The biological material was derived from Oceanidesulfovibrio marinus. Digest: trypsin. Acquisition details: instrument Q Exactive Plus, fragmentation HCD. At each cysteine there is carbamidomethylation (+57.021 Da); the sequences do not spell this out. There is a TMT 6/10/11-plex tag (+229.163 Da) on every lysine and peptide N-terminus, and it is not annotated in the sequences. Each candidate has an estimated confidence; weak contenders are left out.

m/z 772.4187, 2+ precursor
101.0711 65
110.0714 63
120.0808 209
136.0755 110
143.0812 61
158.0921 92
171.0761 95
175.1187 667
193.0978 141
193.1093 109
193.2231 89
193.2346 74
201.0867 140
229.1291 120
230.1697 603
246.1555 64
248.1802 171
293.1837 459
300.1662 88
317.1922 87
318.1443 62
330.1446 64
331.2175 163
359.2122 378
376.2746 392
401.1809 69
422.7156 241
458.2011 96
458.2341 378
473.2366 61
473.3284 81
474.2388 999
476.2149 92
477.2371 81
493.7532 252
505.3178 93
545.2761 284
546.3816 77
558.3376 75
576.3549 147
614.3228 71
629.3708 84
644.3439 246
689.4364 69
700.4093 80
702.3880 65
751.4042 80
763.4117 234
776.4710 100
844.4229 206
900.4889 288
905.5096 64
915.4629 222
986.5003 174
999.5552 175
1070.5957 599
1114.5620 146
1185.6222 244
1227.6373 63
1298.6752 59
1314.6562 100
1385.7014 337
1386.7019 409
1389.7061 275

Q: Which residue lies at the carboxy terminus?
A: Arginine, R.

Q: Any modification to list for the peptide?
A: The answer is no.

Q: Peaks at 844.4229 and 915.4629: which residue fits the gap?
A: The spacing of 71.0400 matches alanine (A), whose residue mass is 71.0371.

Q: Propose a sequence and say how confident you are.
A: EDAVEAAAQLAAR
Match probability: 0.99

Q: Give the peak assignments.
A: 175.1187 -> y1, 246.1555 -> y2, 317.1922 -> y3, 558.3376 -> y5, 629.3708 -> y6, 700.4093 -> y7, 900.4889 -> y9, 999.5552 -> y10, 1070.5957 -> y11, 1185.6222 -> y12, 359.2122 -> b1, 474.2388 -> b2, 545.2761 -> b3, 644.3439 -> b4, 844.4229 -> b6, 915.4629 -> b7, 986.5003 -> b8, 1114.5620 -> b9, 1227.6373 -> b10, 1298.6752 -> b11, 158.0921 -> y1-NH3, 229.1291 -> y2-NH3, 300.1662 -> y3-NH3, 331.2175 -> a1, 763.4117 -> precursor-H2O++, 143.0812 -> int AA, 201.0867 -> int EA, 101.0711 -> imm(Q), 230.1697 -> tag ion

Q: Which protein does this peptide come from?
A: Type VI secretion system ATPase TssH (clpV, A0A6P1ZHG3), residues 402 to 414.

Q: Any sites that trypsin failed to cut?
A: No missed cleavages.

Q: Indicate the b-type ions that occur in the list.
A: b1, b2, b3, b4, b6, b7, b8, b9, b10 and b11.

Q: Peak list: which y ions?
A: y1, y2, y3, y5, y6, y7, y9, y10, y11 and y12.